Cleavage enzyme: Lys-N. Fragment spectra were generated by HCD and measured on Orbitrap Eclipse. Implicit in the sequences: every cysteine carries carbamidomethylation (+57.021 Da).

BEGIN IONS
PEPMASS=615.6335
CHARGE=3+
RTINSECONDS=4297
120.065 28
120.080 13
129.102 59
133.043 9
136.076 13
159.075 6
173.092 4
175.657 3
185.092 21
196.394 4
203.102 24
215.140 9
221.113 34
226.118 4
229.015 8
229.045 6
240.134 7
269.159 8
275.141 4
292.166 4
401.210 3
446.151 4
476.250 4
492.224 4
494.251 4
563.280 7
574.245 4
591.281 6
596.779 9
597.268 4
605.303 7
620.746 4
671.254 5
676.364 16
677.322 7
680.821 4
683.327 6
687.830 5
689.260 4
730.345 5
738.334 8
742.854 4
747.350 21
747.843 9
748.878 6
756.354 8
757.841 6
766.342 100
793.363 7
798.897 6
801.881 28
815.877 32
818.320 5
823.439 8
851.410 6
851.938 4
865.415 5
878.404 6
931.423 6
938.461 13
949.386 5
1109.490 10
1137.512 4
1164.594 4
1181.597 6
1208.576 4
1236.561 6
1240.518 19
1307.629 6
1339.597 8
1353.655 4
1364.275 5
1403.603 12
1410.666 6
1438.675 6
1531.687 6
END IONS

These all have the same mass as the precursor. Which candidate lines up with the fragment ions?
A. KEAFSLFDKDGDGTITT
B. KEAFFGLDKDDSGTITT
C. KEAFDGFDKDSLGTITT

A fits best.

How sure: 0.99
Peak assignments:
mz,ion
120.065,y1
120.080,immonium F
203.102,y2-H2O
221.113,y2
240.134,b2-H2O
476.250,b4
563.280,b5
676.364,b6
677.322,b12++
747.350,b14-H2O++
747.843,b14-NH3++
756.354,b14++
823.439,b7
938.461,b8
1181.597,b10
1353.655,b12
1410.666,b13